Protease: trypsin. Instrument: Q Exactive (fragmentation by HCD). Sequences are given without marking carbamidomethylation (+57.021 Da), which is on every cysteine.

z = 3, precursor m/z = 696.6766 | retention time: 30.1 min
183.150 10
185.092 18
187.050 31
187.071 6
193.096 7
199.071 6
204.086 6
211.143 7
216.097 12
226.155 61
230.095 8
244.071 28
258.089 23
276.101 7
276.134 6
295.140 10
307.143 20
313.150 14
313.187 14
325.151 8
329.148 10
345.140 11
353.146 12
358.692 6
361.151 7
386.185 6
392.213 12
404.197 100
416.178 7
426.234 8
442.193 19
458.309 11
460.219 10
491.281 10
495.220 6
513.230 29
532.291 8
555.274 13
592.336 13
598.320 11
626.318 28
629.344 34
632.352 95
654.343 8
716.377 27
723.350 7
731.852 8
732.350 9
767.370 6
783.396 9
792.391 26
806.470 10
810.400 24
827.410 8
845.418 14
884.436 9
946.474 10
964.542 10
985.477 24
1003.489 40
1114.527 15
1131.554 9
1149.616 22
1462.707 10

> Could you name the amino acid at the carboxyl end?
Lysine (K).

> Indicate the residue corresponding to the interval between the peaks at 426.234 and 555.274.
Subtraction gives 129.040, which matches the residue mass of glutamate (E) (129.043).

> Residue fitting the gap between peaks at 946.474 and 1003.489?
A gap of 57.015 fits glycine (G), residue mass 57.021.

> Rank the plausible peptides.
  LPSQEAPSFQGTESPKPCK (prob. 0.99)

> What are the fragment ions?
y2 = 307.143; y3 = 404.197; y4 = 532.291; y5 = 629.344; y6 = 716.377; y6++ = 358.692; y7 = 845.418; y8 = 946.474; y9 = 1003.489; y10 = 1131.554; y13 = 1462.707; y13++ = 731.852; y14++ = 767.370; b2 = 211.143; b4 = 426.234; b5 = 555.274; b6 = 626.318; b8 = 810.400; y3-H2O = 386.185; y7-H2O = 827.410; y9-H2O = 985.477; y10-NH3 = 1114.527; b8-H2O = 792.391; a2 = 183.150; a6 = 598.320; internal-PS = 185.092; internal-SQ = 216.097; internal-PK = 226.155; internal-PC-CO = 230.095; internal-PC = 258.089; internal-FQ = 276.134; internal-PSQ-H2O = 295.140; internal-PSQ = 313.150; internal-SPK = 313.187; internal-QEA = 329.148; internal-SQE = 345.140; internal-SQEA = 416.178; internal-PSQE = 442.193; internal-PSFQ = 460.219; internal-PSQEA = 513.230; y13++ isotope = 732.350

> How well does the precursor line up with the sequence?
The calculated m/z is 696.6737, so the error is +4.1 ppm.

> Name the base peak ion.
The identity of the m/z 404.197 peak is y3: the last 3 residues (PCK), charge 1+.